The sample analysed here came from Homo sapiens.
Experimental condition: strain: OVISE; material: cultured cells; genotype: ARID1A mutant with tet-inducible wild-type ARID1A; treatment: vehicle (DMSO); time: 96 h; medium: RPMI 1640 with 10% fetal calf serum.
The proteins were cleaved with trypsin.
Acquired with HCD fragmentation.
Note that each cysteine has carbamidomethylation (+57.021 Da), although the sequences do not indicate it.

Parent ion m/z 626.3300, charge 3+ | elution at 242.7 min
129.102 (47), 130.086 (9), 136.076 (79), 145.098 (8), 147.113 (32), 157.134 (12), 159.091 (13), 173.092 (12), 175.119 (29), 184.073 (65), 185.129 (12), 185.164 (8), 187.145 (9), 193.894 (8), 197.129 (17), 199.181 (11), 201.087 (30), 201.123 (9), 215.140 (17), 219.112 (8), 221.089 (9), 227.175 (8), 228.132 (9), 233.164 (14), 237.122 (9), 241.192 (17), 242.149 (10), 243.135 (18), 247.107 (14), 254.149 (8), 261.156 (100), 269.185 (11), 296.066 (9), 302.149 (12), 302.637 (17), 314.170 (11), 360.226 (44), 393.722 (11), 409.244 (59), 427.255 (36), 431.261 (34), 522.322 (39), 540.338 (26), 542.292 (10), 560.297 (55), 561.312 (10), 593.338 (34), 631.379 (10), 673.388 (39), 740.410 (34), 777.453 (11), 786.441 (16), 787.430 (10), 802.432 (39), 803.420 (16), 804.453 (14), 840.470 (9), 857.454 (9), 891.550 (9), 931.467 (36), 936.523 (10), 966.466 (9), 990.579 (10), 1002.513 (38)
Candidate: [+42.0106]-LLGTIYTAAEEIEAVGGK (confident, 99%)
Intensity explained: 65%; Bonds covered: 13 of 17; From protein: Hydroxysteroid dehydrogenase-like protein 2 (HSDL2, Q6YN16); Taxon: Homo sapiens; Measured neutral mass: 1875.968 Da; Residues the ladder does not order: L1-L2, G3-T4, Y6-T7
Peak identities: 129.102 [y1-H2O] | 130.086 [y1-NH3] | 136.076 [imm(Y)] | 145.098 [int. TA-CO] | 147.113 [y1] | 173.092 [int. TA] | 187.145 [int. TI-CO] | 197.129 [int. TI-H2O] | 201.087 [int. AE] | 215.140 [int. TI] | 241.192 [a2] | 243.135 [int. EI] | 261.156 [y3] | 269.185 [b2] | 314.170 [int. IEA] | 360.226 [y4] | 409.244 [b4-H2O] | 427.255 [b4] | 431.261 [y5] | 522.322 [b5-H2O] | 540.338 [b5] | 542.292 [y6-H2O] | 560.297 [y6] | 673.388 [y7] | 786.441 [b7-H2O] | 802.432 [y8] | 804.453 [b7] | 931.467 [y9] | 1002.513 [y10]